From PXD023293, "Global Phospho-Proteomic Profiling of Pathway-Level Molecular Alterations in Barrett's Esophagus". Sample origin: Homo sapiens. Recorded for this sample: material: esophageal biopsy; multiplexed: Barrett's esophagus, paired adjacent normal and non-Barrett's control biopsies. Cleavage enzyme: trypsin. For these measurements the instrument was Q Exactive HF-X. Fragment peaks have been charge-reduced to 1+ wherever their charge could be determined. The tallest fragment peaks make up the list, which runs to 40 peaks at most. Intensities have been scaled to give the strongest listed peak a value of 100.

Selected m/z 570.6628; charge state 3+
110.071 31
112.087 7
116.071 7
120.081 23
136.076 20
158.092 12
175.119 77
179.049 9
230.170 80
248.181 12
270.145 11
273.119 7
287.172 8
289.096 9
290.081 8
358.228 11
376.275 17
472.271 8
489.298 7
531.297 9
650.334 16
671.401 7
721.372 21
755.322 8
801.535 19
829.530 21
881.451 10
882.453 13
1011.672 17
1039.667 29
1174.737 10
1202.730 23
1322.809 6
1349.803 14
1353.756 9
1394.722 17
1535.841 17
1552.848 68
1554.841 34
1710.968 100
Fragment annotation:
  175.119 y1 +R
  881.451 y7
  358.228 b1 +[TMT6plex]-Q
  472.271 b2 +N
  829.530 b3 +K[TMT6plex]
  1039.667 b5 +PL
  1202.730 b6 +Y
  1349.803 b7 +F
  158.092 y1-NH3
  273.119 y2-NH3
  801.535 a3
  1011.672 a5
  1174.737 a6
  112.087 immonium R-NH3
  120.081 immonium F
  136.076 immonium Y
  230.170 whole tag
Matches:
1) [TMT6plex]-QNK[TMT6plex]PLYFADR | 99%
Mods: a TMT 6/10/11-plex tag on the N-terminus and a TMT 6/10/11-plex tag on K3; Molecular formula: C73[13C]8H126N18[15N]2O20; Calculated monoisotopic mass: 1708.9666 Da; Mass error: -0.0 ppm; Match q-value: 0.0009; Protein match: Annexin A2 (ANXA2, P07355); Location: 264-273; Species: Homo sapiens; Measured neutral mass: 1708.967 Da; Termini: one end was not made by the enzyme